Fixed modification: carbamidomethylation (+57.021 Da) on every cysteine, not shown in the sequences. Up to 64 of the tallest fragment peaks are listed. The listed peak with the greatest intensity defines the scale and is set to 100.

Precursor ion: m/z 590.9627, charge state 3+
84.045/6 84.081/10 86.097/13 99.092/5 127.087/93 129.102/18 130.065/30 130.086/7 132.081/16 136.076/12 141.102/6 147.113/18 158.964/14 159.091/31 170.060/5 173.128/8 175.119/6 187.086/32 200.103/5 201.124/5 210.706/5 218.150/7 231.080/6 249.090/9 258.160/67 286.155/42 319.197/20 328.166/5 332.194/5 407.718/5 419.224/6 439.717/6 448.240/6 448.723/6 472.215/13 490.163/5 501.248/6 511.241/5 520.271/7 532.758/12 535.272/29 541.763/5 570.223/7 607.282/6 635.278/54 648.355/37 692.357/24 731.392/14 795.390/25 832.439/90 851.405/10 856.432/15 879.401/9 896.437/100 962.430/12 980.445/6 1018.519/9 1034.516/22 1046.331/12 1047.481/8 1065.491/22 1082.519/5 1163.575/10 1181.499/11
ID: RDAEYPFTVTATSGQK
Conf.: high
Modifications: none; Formula: C77H119N21O27; Calculated mass: 1769.8584 Da; Organism: Nitrososphaera viennensis; Stretches of unproven order: R1-E4, P6-F7, T10-A11, G14-Q15
Peak annotations: 147.113 = y(1) | 332.194 = y(3) | 419.224 = y(4) | 520.271 = y(5) | 692.357 = y(7) | 472.215 = b(4) | 635.278 = b(5) | 879.401 = b(7) | 980.445 = b(8) | 129.102 = y(1)-H2O | 130.086 = y(1)-NH3 | 962.430 = b(8)-H2O | 607.282 = a(5) | 851.405 = a(7) | 84.045 = Imm-E-H2O | 84.081 = Imm-K-NH3 | 136.076 = Imm-Y

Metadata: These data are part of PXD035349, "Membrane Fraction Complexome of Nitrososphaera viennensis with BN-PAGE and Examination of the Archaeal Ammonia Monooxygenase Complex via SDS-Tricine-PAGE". Species of origin: Nitrososphaera viennensis EN76. Conditions of this sample: strain: EN76; material: membrane fraction; medium: freshwater medium with ammonium chloride and pyruvate; setting: continuous bioreactor culture; extract: n-dodecyl-beta-D-maltoside solubilised membrane proteins, gel bands. Digestion enzyme: trypsin. Measurements were performed with Q Exactive HF as the instrument. Note that fragments of known charge are reported as if singly charged.